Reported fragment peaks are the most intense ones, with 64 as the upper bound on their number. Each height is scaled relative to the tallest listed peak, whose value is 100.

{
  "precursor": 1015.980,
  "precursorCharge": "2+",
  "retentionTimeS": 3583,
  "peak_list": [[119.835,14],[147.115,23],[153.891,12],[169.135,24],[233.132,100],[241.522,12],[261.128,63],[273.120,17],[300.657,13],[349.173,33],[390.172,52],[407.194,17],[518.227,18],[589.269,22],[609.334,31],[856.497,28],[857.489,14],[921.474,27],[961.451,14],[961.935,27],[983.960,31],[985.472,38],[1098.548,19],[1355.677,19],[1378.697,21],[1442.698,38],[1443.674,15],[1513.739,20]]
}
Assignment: M(ox)IEQASEQITQM(ox)FLSDK
Confidence: very high, 99%
Mods: oxidation on M1 and oxidation on M12
Theoretical neutral mass: 2029.9336 Da
Cleavages seen: 10 of 16
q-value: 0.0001
Observed mass: 2029.945 Da
Order not shown by the fragments: M1-I2, E7-Q8, T10-M12, F13-L14, S15-D16
Fragment annotation: {"y1+": 147.115, "a2+": 233.132, "b2+": 261.128, "y3+": 349.173, "b3+": 390.172, "b4+": 518.227, "b5+": 589.269, "y5+": 609.334, "y8-CH4SO+": 921.474, "y8+": 985.472, "y9+": 1098.548, "y11+": 1355.677, "y12-CH4SO+": 1378.697, "y12+": 1442.698, "y13+": 1513.739}

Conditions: This one is from Saccharomyces cerevisiae. Recorded for this sample: material: mitochondria; genotype: fmp40 deletion; method: Orbitrap Exploris 480, DDA positive mode. The sample was digested using trypsin. Ions fragmented via HCD.